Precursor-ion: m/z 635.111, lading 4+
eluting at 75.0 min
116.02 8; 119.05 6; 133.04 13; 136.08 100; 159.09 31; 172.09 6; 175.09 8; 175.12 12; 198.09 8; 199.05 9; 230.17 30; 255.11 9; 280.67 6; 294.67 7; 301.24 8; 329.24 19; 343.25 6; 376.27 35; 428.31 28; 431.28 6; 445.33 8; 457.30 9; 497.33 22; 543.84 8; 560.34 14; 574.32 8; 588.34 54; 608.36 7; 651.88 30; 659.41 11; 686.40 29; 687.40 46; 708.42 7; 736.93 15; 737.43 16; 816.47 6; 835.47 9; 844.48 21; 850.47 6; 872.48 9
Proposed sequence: [TMT6plex]-VVC[Carbamidomethyl]VYGGTGISEQIAELK[TMT6plex]R [fairly confident]
Chemical formula: C106[13C]8H191N27[15N]2O33S
Theoretical neutral mass: 2536.4089 Da
Matched intensity: 66%
Backbone bonds with an ion: 11 of 18
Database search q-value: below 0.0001
Protein match: Probable ATP-dependent RNA helicase DDX46 (Ddx46, Q569Z5)
Location: 476-494
Organism: Mus musculus
Ion assignments:
116.02 8 [?]; 119.05 6 [?]; 133.04 13 [imm C(cam)]; 136.08 100 [imm Y]; 159.09 31 [?]; 172.09 6 [?]; 175.09 8 [?]; 175.12 12 [y1]; 198.09 8 [?]; 199.05 9 [?]; 230.17 30 [intact tag]; 255.11 9 [?]; 280.67 6 [?]; 294.67 7 [?]; 301.24 8 [a1]; 329.24 19 [b1]; 343.25 6 [?]; 376.27 35 [?]; 428.31 28 [b2]; 431.28 6 [?]; 445.33 8 [?]; 457.30 9 [?]; 497.33 22 [?]; 543.84 8 [y7^2+]; 560.34 14 [a3]; 574.32 8 [?]; 588.34 54 [b3]; 608.36 7 [y8^2+]; 651.88 30 [y9^2+]; 659.41 11 [a4]; 686.40 29 [?]; 687.40 46 [b4]; 708.42 7 [y10^2+]; 736.93 15 [y11^2+]; 737.43 16 [y11^2+ M+1]; 816.47 6 [?]; 835.47 9 [y14-18^2+]; 844.48 21 [y14^2+]; 850.47 6 [b5]; 872.48 9 [?]

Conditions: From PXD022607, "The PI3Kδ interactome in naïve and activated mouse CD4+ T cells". The sample derives from Mus musculus. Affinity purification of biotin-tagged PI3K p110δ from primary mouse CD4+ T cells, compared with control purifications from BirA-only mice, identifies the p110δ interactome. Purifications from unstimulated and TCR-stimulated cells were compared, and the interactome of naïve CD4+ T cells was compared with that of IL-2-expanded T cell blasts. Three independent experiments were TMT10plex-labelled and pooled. Protease used: trypsin. Instrument: Q Exactive Plus, HCD.